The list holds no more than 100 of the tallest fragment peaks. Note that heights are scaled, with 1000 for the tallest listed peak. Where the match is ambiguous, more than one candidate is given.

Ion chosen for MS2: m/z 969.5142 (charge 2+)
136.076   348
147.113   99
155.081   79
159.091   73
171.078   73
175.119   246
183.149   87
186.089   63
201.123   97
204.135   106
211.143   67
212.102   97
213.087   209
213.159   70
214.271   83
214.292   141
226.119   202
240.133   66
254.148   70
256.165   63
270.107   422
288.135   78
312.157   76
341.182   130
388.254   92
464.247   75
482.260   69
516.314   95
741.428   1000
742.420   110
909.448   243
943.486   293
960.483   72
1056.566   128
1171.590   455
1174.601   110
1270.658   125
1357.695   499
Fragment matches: 147.113 y1 +K; 388.254 y3 +LQ; 516.314 y5 +GA; 741.428 y7 +PQ; 943.486 y9 +SD; 1056.566 y10 +L; 1171.590 y11 +D; 1270.658 y12 +V; 1357.695 y13 +S; 213.159 b2 +VL; 482.260 b5 +GPD; 464.247 b5-H2O; 155.081 int GP; 186.089 int QG; 201.123 int LS; 213.087 int PD; 226.119 int PQ; 270.107 int GPD; 312.157 int PDV
Plausible peptides:
1. VLGPDVSVDLSDPQGALQK (99%)
Calculated mass: 1937.0106 Da; Precursor error: +1.7 ppm; Backbone bonds with an ion: 11 of 18; Protein: B box-type domain-containing protein (DPMN_063208, A0A9D4CA30); Order taken from the database: V1-L2, G3-D5, S11-D12, P13-Q14, G15-A16, L17-Q18

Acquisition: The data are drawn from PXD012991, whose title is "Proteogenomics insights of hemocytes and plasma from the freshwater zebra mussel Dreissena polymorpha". Sample source (organism): Dreissena polymorpha. Proteins run briefly into SDS-PAGE, excised as a single band, trypsin digested; peptides analysed by LC-MS/MS on a Q Exactive HF. Proteins were digested with trypsin.